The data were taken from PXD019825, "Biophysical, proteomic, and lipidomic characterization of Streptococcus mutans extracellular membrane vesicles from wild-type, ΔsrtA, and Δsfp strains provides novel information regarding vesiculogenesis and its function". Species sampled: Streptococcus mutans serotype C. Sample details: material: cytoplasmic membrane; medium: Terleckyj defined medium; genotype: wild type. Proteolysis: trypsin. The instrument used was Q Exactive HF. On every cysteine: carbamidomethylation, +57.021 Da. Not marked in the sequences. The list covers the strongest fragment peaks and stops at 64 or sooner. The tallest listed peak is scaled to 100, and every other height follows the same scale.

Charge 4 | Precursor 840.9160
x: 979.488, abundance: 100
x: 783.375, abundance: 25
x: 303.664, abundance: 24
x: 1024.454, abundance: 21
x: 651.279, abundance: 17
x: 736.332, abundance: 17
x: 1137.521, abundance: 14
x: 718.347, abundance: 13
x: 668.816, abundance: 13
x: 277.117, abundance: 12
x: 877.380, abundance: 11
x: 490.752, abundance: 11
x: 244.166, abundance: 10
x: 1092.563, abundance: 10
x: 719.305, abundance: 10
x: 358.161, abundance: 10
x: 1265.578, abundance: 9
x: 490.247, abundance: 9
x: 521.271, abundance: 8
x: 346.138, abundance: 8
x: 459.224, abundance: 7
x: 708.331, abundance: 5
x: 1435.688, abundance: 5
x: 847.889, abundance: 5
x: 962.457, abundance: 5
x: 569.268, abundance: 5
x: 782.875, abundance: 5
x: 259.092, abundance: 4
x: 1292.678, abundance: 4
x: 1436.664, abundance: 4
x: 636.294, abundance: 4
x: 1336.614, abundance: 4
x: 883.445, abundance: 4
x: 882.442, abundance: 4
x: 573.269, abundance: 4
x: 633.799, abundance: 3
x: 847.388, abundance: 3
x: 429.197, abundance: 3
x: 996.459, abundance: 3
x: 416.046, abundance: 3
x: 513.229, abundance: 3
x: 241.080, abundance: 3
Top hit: AQNAHEPEFLQAVEEVFESLIPVFDNYPK - very high, 99%
PTMs: none
Precursor mass error: -0.0 ppm
Explained intensity: 86%
Bonds covered: 17 of 28
From protein: Glutamate dehydrogenase (gdhA, A0AAX1K488)
Residues: 17-45
Measured neutral mass: 3359.635 Da
Residues the ladder does not order: A1-E6, P7-E8, V16-E18, S19-L20, N26-Y27, P28-K29
Fragment ions: {"979.488": "y8", "783.375": "y6", "1024.454": "b9", "651.279": "b6", "736.332": "internal-PVFDNY", "1137.521": "b10", "718.347": "b13++", "668.816": "b12++", "277.117": "internal-EF", "877.380": "b8", "490.752": "y8++ isotope", "244.166": "y2", "1092.563": "y9", "358.161": "internal-VEE", "1265.578": "b11", "490.247": "y8++", "521.271": "y4", "459.224": "internal-PVFD", "1435.688": "b13", "847.889": "b15++ isotope", "962.457": "y8-NH3", "569.268": "b10++", "782.875": "b14++", "259.092": "internal-EE", "1292.678": "y11", "636.294": "y5", "1336.614": "b12", "883.445": "y7 isotope", "882.442": "y7", "573.269": "internal-PVFDN", "847.388": "b15++", "429.197": "internal-AVEE", "241.080": "internal-EE-H2O"}